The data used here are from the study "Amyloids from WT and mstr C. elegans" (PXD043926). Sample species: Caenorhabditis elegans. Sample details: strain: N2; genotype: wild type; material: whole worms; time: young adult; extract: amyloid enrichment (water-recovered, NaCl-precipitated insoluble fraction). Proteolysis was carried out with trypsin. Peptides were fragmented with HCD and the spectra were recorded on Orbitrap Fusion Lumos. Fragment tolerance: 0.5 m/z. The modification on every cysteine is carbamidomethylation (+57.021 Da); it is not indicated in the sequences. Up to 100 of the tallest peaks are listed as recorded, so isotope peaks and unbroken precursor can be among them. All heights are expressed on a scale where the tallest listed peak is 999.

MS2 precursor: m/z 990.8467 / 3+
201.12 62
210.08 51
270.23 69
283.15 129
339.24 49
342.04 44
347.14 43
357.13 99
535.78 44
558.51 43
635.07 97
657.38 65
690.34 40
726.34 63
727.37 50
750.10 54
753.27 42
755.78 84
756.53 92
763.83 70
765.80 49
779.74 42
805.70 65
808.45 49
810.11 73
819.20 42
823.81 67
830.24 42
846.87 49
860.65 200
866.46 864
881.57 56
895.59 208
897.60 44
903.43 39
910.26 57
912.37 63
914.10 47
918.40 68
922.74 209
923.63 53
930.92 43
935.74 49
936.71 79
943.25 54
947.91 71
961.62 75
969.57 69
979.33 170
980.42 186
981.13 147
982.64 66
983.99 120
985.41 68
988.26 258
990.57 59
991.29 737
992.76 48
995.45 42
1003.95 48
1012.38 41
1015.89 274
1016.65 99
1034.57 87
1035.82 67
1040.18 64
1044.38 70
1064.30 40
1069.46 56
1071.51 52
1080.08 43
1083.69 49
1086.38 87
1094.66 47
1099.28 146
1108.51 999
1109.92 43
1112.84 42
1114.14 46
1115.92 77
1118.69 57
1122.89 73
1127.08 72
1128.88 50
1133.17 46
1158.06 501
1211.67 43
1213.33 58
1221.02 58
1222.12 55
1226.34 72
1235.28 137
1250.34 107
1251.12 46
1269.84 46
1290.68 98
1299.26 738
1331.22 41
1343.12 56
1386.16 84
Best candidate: ISSSPGQVGQAN[+0.9840]GYILEGKELDFYLRK
Reliability: 85%
Alternative assignments: anything else 15%
Mods: deamidation on N12 | Formula: C133H208N34O43 | Calculated mass: 2969.5135 Da | Matched intensity: 37% | Protein match: Small ribosomal subunit protein eS8 (rps-8, P48156) | Protein positions: 175-201 | Measured neutral mass: 2969.518 Da
Assigned peaks:
b(2): 201.12
b(4)-H2O: 357.13
y(10)++: 635.07
b(7): 657.38
y(5): 726.34
y(12)++: 755.78
b(8): 756.53
y(23)+++: 866.46
y(15)++: 922.74
y(16)++: 980.42
b(11): 1012.38
y(17)++: 1015.89
y(8): 1083.69
y(19)-H2O++: 1099.28
y(19)++: 1108.51
y(20)++: 1158.06
y(9): 1211.67
y(22)++: 1250.34
y(25)++: 1386.16